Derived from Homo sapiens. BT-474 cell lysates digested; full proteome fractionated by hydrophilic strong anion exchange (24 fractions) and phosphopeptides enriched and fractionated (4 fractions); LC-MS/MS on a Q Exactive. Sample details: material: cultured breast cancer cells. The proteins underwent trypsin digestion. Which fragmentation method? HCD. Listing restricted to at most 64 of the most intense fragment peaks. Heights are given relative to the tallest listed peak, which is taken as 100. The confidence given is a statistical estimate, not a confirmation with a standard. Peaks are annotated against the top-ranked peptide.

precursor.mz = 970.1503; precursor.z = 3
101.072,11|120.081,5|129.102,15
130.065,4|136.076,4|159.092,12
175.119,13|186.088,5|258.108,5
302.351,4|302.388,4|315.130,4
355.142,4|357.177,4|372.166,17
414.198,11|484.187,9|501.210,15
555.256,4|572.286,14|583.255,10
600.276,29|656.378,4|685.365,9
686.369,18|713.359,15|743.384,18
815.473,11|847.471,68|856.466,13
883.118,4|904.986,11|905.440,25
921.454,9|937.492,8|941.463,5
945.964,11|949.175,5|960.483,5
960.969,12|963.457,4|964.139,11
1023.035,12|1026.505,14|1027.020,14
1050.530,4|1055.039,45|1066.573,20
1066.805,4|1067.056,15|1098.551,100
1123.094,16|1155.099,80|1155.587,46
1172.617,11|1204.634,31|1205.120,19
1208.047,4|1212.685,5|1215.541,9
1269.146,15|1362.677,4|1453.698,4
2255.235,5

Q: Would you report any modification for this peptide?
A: Yes, this peptide carries oxidation on M24.

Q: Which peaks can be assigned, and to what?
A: 175.119: y1 +R, 686.369: y6, 743.384: y7 +G, 856.466: y8 +L, 1212.685: y11 +LKD, 656.378: y12²⁺ +V, 847.471: y16²⁺, 904.986: y17²⁺ +D, 1055.039: y20²⁺ +GNE, 1098.551: y21²⁺ +S, 1155.099: y22²⁺ +I, 1204.634: y23²⁺ +V, 1269.146: y24²⁺ +E, 372.166: b3 +WGQ, 501.210: b4 +E, 600.276: b5 +V, 713.359: b6 +I, 1215.541: b11, 572.286: y5-NH3, 815.473: y16-CH4SO²⁺, 1023.035: y20-CH4SO²⁺, 1123.094: y22-CH4SO²⁺, 355.142: b3-NH3, 484.187: b4-NH3, 583.255: b5-NH3, 960.483: b18-H2O²⁺, 960.969: b18-NH3²⁺, 685.365: a6, 964.139: p-H2O³⁺, 186.088: internal GQ, 258.108: internal QE, 315.130: internal GQE, 357.177: internal QEV, 414.198: internal GQEV, 101.072: Imm-Q, 159.092: Imm-W

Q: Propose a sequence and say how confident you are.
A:
1. WGQEVISGNEDPEGVVLKDLGPPM(ox)VAR (prob. 0.99)

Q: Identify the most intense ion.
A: m/z 1098.551 is identified as y21²⁺, representing the last 21 residues (SGNEDPEGVVLKDLGPPMVAR), charge 2+.